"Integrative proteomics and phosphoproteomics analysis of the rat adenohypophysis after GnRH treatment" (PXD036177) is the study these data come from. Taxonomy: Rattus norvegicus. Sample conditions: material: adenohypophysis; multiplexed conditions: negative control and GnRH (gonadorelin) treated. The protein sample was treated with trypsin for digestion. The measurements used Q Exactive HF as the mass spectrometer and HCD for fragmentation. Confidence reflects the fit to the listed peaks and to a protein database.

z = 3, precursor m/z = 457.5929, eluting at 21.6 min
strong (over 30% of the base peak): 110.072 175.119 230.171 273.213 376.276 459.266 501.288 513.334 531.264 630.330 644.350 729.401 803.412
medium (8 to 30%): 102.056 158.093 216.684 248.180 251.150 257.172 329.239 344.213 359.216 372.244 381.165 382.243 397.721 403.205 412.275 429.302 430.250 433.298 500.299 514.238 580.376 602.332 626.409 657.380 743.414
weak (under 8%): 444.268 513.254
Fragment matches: y1 at 376.276, y2 at 513.334, y2²⁺ at 257.172, y4²⁺ at 382.243, b1 at 381.165, imm(H) at 110.072, intact tag at 230.171
Putative IDs:
- [+229.1629]-C[+47.9847]INHLHK[+229.1629], probability 0.90
Modifications: a TMT 6/10/11-plex tag on the N-terminus, trioxidation on C1 and a TMT 6/10/11-plex tag on K7
Elemental formula: C53[13C]8H101N15[15N]2O16S
Monoisotopic mass: 1369.7542 Da
Error: +1.9 ppm
Cleavages seen: 4 of 6
Source protein: Scaffold attachment factor B1 (Safb, O88453)
Residues: 485-491
Organism: Rattus norvegicus